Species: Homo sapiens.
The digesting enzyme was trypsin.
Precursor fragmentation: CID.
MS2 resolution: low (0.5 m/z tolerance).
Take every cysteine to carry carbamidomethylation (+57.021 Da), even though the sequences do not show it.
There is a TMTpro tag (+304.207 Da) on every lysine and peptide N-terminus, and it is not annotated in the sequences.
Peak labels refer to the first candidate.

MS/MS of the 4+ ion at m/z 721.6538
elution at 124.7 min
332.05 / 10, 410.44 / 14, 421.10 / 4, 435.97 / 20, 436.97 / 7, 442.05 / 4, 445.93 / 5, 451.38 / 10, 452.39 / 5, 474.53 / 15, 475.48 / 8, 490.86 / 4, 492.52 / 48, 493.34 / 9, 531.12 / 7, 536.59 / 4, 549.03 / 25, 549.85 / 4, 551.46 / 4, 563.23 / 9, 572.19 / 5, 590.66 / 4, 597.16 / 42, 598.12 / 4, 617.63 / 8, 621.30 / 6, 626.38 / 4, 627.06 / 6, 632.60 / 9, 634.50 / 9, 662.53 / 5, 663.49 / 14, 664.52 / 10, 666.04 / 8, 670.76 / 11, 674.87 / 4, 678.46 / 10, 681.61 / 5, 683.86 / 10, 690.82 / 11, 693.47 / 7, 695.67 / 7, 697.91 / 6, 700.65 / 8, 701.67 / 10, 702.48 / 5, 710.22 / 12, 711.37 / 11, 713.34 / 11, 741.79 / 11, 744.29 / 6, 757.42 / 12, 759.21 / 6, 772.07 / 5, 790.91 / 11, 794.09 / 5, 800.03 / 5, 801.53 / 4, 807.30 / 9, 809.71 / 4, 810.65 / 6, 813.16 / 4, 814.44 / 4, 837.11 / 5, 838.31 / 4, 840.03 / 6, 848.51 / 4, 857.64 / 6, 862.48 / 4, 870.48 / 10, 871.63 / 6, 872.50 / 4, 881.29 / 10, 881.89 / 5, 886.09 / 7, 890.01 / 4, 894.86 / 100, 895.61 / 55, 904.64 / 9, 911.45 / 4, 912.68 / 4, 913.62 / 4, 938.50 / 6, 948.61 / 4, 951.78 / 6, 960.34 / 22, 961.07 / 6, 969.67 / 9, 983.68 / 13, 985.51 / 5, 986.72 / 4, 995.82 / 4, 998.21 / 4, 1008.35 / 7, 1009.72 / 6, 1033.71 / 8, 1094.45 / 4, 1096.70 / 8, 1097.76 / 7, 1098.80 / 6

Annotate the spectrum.
451.38 -> y1 +K; 663.49 -> y3 +PD; 410.44 -> y4++ +R; 474.53 -> y6++ +GA; 894.86 -> y14++; 634.50 -> y15+++ +L; 626.38 -> b3 +AYS; 757.42 -> b4 +M; 870.48 -> b5 +I; 435.97 -> b5++; 983.68 -> b6 +L; 492.52 -> b6++; 1096.70 -> b7 +L; 549.03 -> b7++; 871.63 -> b5 13C

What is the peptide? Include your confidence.
AYSMILLPAEEEATLGARPDK
Match probability: 99%